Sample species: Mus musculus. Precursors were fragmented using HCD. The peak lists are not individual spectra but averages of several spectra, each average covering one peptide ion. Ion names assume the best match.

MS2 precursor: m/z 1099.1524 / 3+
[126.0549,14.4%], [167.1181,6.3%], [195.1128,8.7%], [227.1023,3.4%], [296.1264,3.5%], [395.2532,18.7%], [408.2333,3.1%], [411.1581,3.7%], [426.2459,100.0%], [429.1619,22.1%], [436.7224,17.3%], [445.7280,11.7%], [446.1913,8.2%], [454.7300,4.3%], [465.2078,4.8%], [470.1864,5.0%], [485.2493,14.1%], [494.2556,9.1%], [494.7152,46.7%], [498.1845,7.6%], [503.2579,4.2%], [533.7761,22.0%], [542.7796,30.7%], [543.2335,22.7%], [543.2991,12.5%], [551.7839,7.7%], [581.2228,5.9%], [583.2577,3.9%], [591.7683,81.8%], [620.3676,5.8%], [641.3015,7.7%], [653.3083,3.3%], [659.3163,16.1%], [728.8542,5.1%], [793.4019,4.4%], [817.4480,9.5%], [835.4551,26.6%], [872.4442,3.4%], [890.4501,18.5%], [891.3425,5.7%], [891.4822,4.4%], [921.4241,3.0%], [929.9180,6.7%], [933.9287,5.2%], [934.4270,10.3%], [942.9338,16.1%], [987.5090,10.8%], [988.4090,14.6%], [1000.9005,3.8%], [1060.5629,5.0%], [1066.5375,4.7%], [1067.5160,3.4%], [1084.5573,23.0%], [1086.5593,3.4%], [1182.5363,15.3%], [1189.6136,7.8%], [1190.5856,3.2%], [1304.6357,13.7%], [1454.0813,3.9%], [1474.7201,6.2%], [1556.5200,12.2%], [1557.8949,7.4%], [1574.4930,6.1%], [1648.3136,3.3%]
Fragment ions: int PP-CO at 167.1181, int PP at 195.1128, int PE at 227.1023, b2 at 395.2532, y4-H2O at 408.2333, y4 at 426.2459, int PESD at 429.1619, y9-H3PO4++ at 445.7280, y8++ at 446.1913, int PQED at 470.1864, y10-H3PO4++ at 494.2556, y9++ at 494.7152, int PPPPN at 503.2579, y11-H3PO4++ at 542.7796, y10++ at 543.2335, y11-NH3++ at 583.2577, y11++ at 591.7683, b4 at 620.3676, y8-H3PO4 at 793.4019, b6-H2O at 817.4480, b6 at 835.4551, y9-H3PO4 at 890.4501, y10-H3PO4 at 987.5090, y9 at 988.4090, b16++ at 1000.9005, b8 at 1060.5629, y11-H3PO4 at 1084.5573, y11 at 1182.5363, b9 at 1189.6136, b10 at 1304.6357, b12-H3PO4 at 1474.7201
Sequence: (itraq4)-IHPQSQPQEDTS(ph)PESDIPPPPNSS(ph)PPGR
Estimated confidence: 60%
Other contenders: (itraq4)-IHPQSQPQEDTSPES(ph)DIPPPPNSS(ph)PPGR (20%); (itraq4)-IHPQSQPQEDT(ph)SPESDIPPPPNSS(ph)PPGR (5%)
Protein: Neutrophil cytosol factor 2 (Ncf2, O70145); Protein positions: 301-328